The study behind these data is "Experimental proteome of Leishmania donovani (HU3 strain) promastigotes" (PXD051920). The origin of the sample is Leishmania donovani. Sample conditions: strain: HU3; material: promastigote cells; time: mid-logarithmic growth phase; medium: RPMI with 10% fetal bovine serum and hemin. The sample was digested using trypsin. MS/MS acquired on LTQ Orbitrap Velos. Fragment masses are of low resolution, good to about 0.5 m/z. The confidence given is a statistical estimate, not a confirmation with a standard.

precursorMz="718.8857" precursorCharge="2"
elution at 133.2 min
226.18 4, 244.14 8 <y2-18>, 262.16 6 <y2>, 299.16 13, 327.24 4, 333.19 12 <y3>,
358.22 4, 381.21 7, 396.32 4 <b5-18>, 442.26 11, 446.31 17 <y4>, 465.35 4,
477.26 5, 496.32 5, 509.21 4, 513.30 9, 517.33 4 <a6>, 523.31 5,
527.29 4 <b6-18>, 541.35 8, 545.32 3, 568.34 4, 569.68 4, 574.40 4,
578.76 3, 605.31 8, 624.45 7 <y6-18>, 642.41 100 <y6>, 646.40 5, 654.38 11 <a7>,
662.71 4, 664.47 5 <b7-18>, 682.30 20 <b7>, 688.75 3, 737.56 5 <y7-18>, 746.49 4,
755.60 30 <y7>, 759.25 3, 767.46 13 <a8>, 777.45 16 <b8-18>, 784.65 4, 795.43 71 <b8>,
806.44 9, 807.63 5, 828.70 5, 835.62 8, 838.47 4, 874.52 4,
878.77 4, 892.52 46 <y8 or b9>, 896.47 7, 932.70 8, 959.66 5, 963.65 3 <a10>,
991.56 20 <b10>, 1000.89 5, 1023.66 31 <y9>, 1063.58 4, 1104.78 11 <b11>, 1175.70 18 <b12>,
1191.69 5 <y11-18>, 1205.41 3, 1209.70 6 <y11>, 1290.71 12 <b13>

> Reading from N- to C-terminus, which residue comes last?
Lysine, i.e. K.

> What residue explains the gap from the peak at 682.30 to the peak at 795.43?
The two peaks differ by 113.13; this matches leucine or isoleucine (L/I), residue mass 113.08.

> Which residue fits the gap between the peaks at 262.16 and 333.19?
Between the peaks lies a gap of 71.03, matching alanine (A), for which the residue mass is 71.04.

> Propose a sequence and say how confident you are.
GGLGEMHIPVLADK, probability 0.99